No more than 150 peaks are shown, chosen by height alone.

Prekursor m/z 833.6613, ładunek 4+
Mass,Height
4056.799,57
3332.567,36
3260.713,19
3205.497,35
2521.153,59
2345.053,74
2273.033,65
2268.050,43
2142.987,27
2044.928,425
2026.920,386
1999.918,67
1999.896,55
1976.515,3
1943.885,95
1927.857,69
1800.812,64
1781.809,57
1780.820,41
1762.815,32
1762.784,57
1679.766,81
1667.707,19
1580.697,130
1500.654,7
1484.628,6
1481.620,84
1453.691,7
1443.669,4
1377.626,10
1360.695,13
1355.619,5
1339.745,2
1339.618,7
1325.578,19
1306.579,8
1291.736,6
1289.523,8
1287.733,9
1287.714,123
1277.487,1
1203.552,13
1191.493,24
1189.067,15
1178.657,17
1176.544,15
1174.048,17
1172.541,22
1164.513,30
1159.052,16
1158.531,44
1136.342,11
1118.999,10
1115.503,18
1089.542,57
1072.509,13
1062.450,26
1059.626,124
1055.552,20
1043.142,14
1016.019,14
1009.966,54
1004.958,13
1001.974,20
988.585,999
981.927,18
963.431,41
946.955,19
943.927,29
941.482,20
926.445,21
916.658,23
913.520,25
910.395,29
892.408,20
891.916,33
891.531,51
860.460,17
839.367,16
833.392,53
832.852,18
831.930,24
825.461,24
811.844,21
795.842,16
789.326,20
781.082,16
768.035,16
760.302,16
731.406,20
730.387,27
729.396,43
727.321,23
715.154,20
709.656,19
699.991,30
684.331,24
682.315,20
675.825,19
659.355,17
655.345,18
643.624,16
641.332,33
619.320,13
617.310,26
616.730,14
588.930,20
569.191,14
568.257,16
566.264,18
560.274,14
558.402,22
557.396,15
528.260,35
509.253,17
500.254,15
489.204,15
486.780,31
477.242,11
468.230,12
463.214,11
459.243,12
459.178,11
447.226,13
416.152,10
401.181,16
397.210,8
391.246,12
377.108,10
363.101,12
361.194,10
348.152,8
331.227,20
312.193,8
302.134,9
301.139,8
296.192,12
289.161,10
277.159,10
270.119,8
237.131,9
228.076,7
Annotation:
m/z 557.396: y5
m/z 568.257: int(PMAPGN)
m/z 619.320: int(PEGHVV)
m/z 682.315: b17+++
m/z 891.531: y8
m/z 963.431: b25+++
m/z 988.585: y9
m/z 1059.626: y10
m/z 1172.541: b20++
m/z 1287.714: y12
m/z 1306.579: b23++
m/z 1481.620: b12
m/z 1580.697: b13
m/z 1679.766: b14
m/z 1762.815: b15-H2O
m/z 1780.820: b15
m/z 1781.809: b15 isotope
m/z 1943.885: b16
m/z 2026.920: b17-H2O
m/z 2044.928: b17
m/z 2273.033: b19
Top hit: VQLDC(cam)REC(cam)PEGHVVTYTPMAPGNYLIAIK - high, 90%
Modifications: carbamidomethylation on C5 and carbamidomethylation on C8 | Cleavages seen: 12 of 28 | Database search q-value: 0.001 | Protein's organism: Homo sapiens | Neutral mass: 3330.616 Da

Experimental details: The sample was sourced from Homo sapiens. Protease used: trypsin. Note that the instrument was timsTOF Pro. Peaks come from MaxQuant's processed lists, in which most multiply charged fragments are given as 1+.